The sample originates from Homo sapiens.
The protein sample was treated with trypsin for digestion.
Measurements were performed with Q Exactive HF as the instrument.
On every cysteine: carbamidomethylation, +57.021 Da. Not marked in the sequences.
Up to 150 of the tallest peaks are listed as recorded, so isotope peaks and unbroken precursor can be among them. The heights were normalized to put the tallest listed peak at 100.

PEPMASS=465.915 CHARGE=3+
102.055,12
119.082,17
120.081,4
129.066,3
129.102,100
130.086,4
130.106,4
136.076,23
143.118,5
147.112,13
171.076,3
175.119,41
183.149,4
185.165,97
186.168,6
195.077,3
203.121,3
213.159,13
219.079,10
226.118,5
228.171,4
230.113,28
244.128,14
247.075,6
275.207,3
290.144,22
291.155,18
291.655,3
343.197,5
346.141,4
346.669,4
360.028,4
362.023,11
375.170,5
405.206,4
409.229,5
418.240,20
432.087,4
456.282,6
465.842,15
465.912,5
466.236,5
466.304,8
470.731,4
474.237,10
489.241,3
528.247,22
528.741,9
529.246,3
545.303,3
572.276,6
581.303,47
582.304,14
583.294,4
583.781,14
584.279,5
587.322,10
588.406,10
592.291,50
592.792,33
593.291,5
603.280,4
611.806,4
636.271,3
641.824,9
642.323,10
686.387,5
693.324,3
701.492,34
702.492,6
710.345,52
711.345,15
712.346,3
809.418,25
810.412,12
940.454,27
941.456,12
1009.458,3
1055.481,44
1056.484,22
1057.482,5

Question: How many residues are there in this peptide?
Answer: Residues: 11.

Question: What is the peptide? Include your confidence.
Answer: LVKDMVEYKDR
Estimated probability: 0.99

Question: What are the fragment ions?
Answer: 102.055 -> Imm-E, 136.076 -> Imm-Y, 175.119 -> y1, 185.165 -> a2, 186.168 -> a2 iso1, 213.159 -> b2, 219.079 -> internal DM-CO, 228.171 -> internal VK, 244.128 -> internal KD, 247.075 -> internal DM, 290.144 -> y2, 291.155 -> y4²⁺, 291.655 -> y4²⁺ iso1, 343.197 -> internal VKD, 346.141 -> internal DMV, 346.669 -> y5-H2O²⁺, 375.170 -> internal KDM, 405.206 -> y6²⁺, 418.240 -> y3, 456.282 -> b4, 465.912 -> prec³⁺, 470.731 -> y7²⁺, 474.237 -> internal VKDM, 528.247 -> y8²⁺, 581.303 -> y4, 582.304 -> y4 iso1, 583.781 -> y9-NH3²⁺, 584.279 -> y9-NH3²⁺ iso1, 587.322 -> b5, 592.291 -> y9²⁺, 592.792 -> y9²⁺ iso1, 593.291 -> y9²⁺ iso2, 641.824 -> y10²⁺, 642.323 -> y10²⁺ iso1, 686.387 -> b6, 693.324 -> y5-NH3, 710.345 -> y5, 711.345 -> y5 iso1, 712.346 -> y5 iso2, 809.418 -> y6, 940.454 -> y7, 941.456 -> y7 iso1, 1055.481 -> y8, 1056.484 -> y8 iso1, 1057.482 -> y8 iso2

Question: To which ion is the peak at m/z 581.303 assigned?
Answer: m/z 581.303 is assigned as y4, that is, the last 4 residues (YKDR), charge 1+.

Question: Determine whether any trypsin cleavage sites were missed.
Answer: Missed cleavages: 2; C-terminal to K3 and K9.

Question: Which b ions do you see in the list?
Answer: b2, b4, b5 and b6.

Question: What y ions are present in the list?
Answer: y1, y2, y3, y4, y5, y6, y7, y8, y9 and y10.